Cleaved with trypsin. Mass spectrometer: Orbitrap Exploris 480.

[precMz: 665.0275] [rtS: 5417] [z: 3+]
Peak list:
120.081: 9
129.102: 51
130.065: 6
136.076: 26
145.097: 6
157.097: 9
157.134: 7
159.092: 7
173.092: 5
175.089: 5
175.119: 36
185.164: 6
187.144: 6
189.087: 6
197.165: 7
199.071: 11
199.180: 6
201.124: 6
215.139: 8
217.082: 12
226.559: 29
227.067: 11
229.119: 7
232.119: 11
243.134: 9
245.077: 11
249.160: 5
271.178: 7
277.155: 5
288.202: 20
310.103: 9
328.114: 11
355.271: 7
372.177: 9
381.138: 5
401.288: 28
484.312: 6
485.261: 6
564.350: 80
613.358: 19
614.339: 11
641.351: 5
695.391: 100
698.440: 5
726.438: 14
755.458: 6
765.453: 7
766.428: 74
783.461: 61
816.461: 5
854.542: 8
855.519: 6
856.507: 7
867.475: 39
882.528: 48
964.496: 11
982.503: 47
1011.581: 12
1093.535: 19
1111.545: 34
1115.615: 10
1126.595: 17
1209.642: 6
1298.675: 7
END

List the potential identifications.
KILEELGVEDTAMYLLR
P(correct): 0.99

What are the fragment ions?
* 175.12 = y1
* 288.20 = y2
* 401.29 = y3
* 564.35 = y4
* 695.39 = y5
* 766.43 = y6
* 867.48 = y7
* 982.50 = y8
* 1111.55 = y9
* 355.27 = b3
* 484.31 = b4
* 613.36 = b5
* 726.44 = b6
* 783.46 = b7
* 882.53 = b8
* 1011.58 = b9
* 1126.60 = b10
* 1298.68 = b12
* 271.18 = y2-NH3
* 964.50 = y8-H2O
* 1093.54 = y9-H2O
* 765.45 = b7-H2O
* 1209.64 = b11-H2O
* 698.44 = a6
* 129.10 = internal GV-CO
* 145.10 = internal TA-CO
* 157.10 = internal GV
* 173.09 = internal TA
* 189.09 = internal DT-CO
* 199.07 = internal DT-H2O
* 201.12 = internal VE-CO
* 215.14 = internal LE-CO
* 217.08 = internal DT
* 227.07 = internal ED-H2O
* 229.12 = internal VE
* 243.13 = internal LE
* 245.08 = internal ED
* 249.16 = internal YL-CO
* 277.16 = internal YL
* 372.18 = internal LEE
* 485.26 = internal ILEE
* 136.08 = Imm-Y

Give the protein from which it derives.
DNA-directed RNA polymerase subunit beta' (rpoC, H9UF08), residues 1413 to 1429.